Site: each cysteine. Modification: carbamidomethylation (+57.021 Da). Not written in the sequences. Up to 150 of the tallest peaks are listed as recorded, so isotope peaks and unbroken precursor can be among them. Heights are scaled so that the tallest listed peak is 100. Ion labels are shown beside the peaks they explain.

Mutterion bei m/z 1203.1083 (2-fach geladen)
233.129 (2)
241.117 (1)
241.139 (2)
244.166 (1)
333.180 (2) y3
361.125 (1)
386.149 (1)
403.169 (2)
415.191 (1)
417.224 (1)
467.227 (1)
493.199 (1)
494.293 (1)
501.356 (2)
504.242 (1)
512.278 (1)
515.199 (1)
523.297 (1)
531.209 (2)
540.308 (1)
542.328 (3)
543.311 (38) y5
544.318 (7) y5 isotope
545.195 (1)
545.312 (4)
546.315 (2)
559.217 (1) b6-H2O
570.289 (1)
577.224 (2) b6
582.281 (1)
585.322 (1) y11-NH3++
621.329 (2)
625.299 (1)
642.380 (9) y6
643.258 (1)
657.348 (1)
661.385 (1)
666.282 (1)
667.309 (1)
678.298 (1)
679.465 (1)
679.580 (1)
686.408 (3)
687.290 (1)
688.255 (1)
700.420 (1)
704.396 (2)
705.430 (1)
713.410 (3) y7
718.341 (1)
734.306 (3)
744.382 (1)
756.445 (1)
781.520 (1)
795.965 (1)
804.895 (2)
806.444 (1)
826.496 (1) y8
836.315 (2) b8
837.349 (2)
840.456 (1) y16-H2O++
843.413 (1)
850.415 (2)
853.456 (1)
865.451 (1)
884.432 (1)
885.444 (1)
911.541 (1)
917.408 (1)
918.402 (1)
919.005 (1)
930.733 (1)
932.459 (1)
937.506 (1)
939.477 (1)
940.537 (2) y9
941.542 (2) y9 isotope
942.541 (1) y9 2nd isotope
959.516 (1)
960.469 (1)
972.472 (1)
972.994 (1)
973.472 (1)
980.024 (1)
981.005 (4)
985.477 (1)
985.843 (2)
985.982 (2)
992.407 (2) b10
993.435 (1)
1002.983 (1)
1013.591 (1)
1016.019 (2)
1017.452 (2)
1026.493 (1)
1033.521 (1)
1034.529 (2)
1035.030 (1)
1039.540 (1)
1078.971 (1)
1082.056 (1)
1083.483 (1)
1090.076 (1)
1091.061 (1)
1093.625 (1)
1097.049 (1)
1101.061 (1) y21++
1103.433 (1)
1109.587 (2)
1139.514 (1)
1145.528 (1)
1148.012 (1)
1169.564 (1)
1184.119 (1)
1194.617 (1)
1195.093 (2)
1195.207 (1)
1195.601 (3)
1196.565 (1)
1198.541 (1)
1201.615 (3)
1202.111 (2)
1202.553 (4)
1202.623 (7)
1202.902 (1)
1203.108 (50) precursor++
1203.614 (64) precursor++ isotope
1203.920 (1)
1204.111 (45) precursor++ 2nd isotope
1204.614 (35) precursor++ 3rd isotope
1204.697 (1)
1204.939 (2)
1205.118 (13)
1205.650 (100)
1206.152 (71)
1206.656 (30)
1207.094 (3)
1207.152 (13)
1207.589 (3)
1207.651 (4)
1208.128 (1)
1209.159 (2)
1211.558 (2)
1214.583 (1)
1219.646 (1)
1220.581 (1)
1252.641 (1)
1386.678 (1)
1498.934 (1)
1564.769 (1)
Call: GFGDAEMQGVNLFVNLAVPIADK
Posterior probability: 90%
PTMs: none; Theoretical neutral mass: 2404.2097 Da; Explained intensity: 39%; Backbone bonds with an ion: 10 of 22; Neutral mass: 2404.202 Da; Residues whose order the peaks leave open: G1-F2, G3-E6, M7-Q8, G9-V10, N11-V14, P19-I20, A21-K23

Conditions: Sampled organism(s): Flavobacterium sp. F52. Conditions of this sample: strain: DSM2064 (UW101); material: whole cells; medium: minimal A medium with glucose. The protein sample was treated with trypsin for digestion. Acquisition was done on Orbitrap Fusion.